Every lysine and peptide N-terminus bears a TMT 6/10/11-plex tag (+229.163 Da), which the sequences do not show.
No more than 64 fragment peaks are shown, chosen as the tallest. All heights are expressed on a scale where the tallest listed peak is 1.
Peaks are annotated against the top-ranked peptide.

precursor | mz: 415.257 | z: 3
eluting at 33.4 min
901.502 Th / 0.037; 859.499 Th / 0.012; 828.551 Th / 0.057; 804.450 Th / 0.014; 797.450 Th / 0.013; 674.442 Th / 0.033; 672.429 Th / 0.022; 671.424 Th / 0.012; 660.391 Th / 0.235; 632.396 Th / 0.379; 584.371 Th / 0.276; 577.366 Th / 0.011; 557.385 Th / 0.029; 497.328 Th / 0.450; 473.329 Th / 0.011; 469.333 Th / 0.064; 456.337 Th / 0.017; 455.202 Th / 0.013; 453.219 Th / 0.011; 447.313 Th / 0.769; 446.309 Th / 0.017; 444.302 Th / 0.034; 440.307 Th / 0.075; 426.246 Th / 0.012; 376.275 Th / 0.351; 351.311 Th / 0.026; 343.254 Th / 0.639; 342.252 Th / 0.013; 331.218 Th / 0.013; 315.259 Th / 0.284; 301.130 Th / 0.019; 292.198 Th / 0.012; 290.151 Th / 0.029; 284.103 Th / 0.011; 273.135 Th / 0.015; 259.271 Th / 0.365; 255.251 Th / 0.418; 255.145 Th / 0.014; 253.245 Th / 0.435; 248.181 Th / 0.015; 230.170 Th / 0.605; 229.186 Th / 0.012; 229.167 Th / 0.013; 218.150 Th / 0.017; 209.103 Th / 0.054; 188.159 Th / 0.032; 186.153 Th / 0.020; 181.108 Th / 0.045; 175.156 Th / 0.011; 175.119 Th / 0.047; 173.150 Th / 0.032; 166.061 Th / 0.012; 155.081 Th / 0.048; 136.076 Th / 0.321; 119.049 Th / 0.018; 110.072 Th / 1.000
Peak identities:
376.275 → y1 +K
447.313 → y2 +A
584.371 → y3 +H
804.450 → y5 +GY
901.502 → y6 +P
343.254 → b1 +L
440.307 → b2 +P
497.328 → b3 +G
660.391 → b4 +Y
797.450 → b5 +H
315.259 → a1
469.333 → a3
632.396 → a4
155.081 → int PG
181.108 → int HA-CO
209.103 → int HA
273.135 → int YH-CO
301.130 → int YH
455.202 → int PGYH
110.072 → immonium H
136.076 → immonium Y
230.170 → tag ion
Possible sequences:
#1 LPGYHAK, probability 99%
Calculated mass: 1242.7490 Da; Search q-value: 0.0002; Stretches of unproven order: none

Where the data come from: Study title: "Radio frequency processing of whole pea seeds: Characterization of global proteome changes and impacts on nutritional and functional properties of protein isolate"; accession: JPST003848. Source species: Lathyrus oleraceus subsp. oleraceus. The sample: material: seed protein isolate. The proteins were cleaved with trypsin. Recorded on Q Exactive.